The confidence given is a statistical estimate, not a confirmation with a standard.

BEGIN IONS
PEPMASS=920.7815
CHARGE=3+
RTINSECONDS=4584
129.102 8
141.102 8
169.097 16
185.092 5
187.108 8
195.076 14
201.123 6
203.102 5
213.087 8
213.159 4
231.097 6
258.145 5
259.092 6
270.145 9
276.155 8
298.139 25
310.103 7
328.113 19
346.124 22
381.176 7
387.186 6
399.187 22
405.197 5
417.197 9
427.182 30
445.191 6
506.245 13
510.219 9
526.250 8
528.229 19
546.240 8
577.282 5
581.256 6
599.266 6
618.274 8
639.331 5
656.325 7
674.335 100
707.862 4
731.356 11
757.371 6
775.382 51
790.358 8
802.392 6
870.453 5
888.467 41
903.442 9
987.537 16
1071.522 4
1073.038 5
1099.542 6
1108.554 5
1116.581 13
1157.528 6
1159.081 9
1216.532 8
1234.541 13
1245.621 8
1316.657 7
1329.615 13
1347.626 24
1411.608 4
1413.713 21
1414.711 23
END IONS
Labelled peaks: 129.102 [y1-H2O] | 141.102 [int. PA-CO] | 169.097 [int. PA] | 201.123 [int. VT] | 203.102 [y3++] | 213.087 [b2-H2O] | 213.159 [int. VL] | 231.097 [b2] | 258.145 [y2-H2O] | 259.092 [int. EE] | 270.145 [int. TPA] | 276.155 [y2] | 298.139 [int. PAE] | 328.113 [b3-H2O] | 346.124 [b3] | 387.186 [y3-H2O] | 399.187 [int. PATE] | 405.197 [y3] | 417.197 [a4] | 427.182 [b4-H2O] | 445.191 [b4] | 506.245 [y4] | 526.250 [int. PAEEV] | 528.229 [b5-H2O] | 546.240 [b5] | 577.282 [y5] | 599.266 [b6-H2O] | 639.331 [int. PAEEVL] | 656.325 [y6-H2O] | 674.335 [y6] | 757.371 [y7-H2O] | 775.382 [y7] | 870.453 [y8-H2O] | 888.467 [y8] | 987.537 [y9] | 1099.542 [y10-NH3] | 1116.581 [y10] | 1216.532 [b12-H2O] | 1234.541 [b12] | 1245.621 [y11] | 1316.657 [y12] | 1329.615 [b13-H2O] | 1347.626 [b13] | 1413.713 [y13] | 1414.711 [y13 iso1]
Interpretation: ETDVTASTADKDLPAEEVLTPATEEK
Confidence: 99%
PTMs: none
Matched intensity: 83%
Backbone bonds with an ion: 17 of 25
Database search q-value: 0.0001
Protein match: Uncharacterized protein (MARPO_0081s0068, A0A2R6WKH0)
Residues: 6779-6804
Protein's organism: Marchantia polymorpha
Neutral mass: 2759.323 Da

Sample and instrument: Species of origin: Marchantia polymorpha. Proteins were proteolysed with trypsin. Acquired on Orbitrap Exploris 480 with HCD.